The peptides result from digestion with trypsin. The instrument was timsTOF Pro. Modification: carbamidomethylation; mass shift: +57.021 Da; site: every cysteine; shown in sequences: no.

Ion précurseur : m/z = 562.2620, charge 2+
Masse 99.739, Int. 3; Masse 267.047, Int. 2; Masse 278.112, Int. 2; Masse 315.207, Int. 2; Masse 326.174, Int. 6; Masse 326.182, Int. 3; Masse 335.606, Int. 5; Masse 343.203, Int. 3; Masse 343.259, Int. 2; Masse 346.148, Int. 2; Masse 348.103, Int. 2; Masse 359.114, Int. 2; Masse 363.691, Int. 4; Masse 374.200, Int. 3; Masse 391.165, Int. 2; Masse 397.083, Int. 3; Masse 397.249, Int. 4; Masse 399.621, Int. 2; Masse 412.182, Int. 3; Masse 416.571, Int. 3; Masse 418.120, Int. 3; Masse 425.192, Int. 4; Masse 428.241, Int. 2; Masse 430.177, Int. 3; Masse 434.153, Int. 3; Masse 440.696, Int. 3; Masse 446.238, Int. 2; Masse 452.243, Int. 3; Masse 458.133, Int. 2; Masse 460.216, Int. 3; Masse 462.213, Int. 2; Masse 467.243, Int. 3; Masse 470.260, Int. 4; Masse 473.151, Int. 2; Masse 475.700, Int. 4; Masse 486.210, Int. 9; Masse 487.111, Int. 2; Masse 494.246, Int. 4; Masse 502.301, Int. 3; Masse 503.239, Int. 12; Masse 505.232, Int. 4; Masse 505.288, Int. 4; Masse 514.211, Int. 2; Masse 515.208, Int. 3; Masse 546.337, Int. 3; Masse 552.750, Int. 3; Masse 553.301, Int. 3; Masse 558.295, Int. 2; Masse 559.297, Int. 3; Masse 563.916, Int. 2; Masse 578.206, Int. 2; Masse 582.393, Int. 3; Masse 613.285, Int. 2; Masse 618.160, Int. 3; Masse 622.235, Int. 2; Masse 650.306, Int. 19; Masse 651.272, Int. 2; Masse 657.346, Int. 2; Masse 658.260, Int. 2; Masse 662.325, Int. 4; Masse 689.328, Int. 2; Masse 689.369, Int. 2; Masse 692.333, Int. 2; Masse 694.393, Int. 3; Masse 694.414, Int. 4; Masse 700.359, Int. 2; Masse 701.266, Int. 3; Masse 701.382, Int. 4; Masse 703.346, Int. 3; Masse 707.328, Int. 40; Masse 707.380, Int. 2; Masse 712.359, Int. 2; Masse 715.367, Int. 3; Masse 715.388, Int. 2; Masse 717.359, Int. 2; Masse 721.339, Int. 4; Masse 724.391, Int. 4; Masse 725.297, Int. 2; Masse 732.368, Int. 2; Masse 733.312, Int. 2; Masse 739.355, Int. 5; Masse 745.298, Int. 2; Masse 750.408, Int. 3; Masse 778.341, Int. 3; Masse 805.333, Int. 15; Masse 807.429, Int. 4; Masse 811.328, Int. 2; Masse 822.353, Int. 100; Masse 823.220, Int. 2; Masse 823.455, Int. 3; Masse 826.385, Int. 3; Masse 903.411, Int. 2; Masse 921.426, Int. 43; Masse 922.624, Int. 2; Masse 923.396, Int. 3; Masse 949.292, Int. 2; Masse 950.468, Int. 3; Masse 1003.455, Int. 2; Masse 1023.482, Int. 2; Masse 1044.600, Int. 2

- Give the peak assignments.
  m/z 503.239: y4
m/z 650.306: y5
m/z 707.328: y6
m/z 822.353: y7
m/z 921.426: y8
m/z 326.182: y3-NH3
m/z 486.210: y4-NH3
m/z 805.333: y7-NH3
m/z 903.411: y8-H2O

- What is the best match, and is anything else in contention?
  TTVDGFCPAR (high)

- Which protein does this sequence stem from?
  Fibroin heavy chain-like (LOC113047384, A0A6P6JXH4, Carassius auratus), residues 30 to 39; it is shared, with other genes numbering 13.

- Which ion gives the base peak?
  m/z 822.353 represents y7, namely the last 7 residues (DGFCPAR), charge 1+.

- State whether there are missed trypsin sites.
  No, none.